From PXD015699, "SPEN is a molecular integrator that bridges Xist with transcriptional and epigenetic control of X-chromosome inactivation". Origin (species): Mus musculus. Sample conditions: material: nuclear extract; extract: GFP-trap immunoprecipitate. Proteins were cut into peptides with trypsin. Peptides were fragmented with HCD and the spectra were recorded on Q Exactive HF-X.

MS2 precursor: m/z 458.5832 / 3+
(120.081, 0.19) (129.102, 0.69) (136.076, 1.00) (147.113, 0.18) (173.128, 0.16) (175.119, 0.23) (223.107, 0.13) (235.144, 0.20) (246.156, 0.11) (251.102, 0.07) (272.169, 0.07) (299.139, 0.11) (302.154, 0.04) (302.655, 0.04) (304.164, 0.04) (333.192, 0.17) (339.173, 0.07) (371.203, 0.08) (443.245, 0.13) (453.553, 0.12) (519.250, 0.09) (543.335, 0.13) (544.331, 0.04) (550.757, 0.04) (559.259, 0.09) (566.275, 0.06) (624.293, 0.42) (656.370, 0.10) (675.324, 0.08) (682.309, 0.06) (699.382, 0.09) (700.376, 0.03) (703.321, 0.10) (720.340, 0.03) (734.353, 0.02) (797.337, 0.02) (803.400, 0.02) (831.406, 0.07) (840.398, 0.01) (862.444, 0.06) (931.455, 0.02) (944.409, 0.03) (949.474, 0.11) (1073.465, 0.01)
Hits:
  GMRVDGSKPIWK	90%
Error: -0.6 ppm
Explained intensity: 28%
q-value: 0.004
Measured neutral mass: 1372.728 Da
Residues whose order the peaks leave open: G1-D5, G6-S7, P9-I10
Explained peaks: 129.10 -> y(1)-H2O+, 147.11 -> y(1)+, 333.19 -> y(2)+, 543.34 -> y(4)+, 703.32 -> b(7)+, 559.26 -> b(5)+, 675.32 -> a(7)+, 272.17 -> y(4)++, 831.41 -> b(8)+